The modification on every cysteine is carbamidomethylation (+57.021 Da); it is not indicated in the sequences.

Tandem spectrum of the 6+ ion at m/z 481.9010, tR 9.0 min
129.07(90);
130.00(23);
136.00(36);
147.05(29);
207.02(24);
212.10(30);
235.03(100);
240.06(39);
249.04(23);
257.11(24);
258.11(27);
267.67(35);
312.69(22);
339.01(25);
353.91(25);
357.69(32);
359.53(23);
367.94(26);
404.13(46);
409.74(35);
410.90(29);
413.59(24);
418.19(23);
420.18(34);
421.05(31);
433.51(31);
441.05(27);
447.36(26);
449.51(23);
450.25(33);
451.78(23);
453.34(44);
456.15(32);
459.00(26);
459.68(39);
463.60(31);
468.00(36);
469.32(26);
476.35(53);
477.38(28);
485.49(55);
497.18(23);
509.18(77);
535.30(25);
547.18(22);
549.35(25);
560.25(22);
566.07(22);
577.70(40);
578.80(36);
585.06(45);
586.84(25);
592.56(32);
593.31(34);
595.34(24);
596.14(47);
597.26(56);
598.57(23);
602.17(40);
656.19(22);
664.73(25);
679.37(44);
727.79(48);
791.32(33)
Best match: VGSHSQPNQQQQLPHQQSSSGHPHQK - 90%
PTMs: none; Elemental formula: C119H184N44O41; Monoisotopic mass: 2885.3666 Da; Precursor mass error: -1.5 ppm; Protein: Protein split ends (spen, Q8SX83); Residues: 4037-4062; Organism: Drosophila melanogaster; Measured neutral mass: 2885.362 Da; Order not fixed by the main ion series: V1-Q6, P7-N8, Q12-L13, P14-H22, P23-Q25
Assigned peaks:
y1 147.05
y4 509.18
y13 2+ 727.79
y15 3+ 566.07
b6 596.14
b8 2+ 404.13
y2-H2O 257.11
y2-NH3 258.11
a2 or y1-H2O 129.07
b5 or b9 2+ 468.00

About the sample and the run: The study covers Drosophila melanogaster and Homo sapiens. The peptides result from digestion with trypsin. The data come from Orbitrap Fusion. The fragment scans are low resolution (about ±0.5 m/z).